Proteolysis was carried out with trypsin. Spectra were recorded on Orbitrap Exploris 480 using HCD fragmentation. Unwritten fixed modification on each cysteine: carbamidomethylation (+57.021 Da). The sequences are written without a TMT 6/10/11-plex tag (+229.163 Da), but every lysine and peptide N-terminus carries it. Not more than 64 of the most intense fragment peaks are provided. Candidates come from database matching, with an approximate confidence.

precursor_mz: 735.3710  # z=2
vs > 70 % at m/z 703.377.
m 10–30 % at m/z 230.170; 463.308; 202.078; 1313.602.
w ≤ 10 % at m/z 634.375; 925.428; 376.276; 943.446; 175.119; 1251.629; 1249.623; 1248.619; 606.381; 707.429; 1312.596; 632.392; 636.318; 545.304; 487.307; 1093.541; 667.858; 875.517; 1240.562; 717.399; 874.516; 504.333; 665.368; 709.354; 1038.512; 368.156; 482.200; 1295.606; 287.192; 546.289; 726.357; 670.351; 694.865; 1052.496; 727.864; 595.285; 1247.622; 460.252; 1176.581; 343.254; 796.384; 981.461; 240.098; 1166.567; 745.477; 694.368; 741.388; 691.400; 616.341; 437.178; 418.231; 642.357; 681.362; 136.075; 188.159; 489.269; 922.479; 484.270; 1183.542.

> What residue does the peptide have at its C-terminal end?
Arginine (R)

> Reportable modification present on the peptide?
Modifications to report: none.

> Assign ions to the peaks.
175.119 = y1; 545.304 = y4; 981.461 = y8; 1052.496 = y9; 1183.542 = y10; 287.192 = b1; 418.231 = b2; 489.269 = b3; 546.289 = b4; 709.354 = b5; 796.384 = b6; 925.428 = b7; 1038.512 = b8; 1166.567 = b9; 1295.606 = b10; 681.362 = a5; 726.357 = p-H2O^2; 136.075 = imm(Y); 230.170 = cleaved tag

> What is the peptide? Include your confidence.
GMAGYSELQER (probable)

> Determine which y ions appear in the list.
y1, y4, y8, y9 and y10.

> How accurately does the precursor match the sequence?
Compared with the calculated m/z (735.3664), the error amounts to +6.2 ppm.

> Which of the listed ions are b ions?
b1, b2, b3, b4, b5, b6, b7, b8, b9 and b10.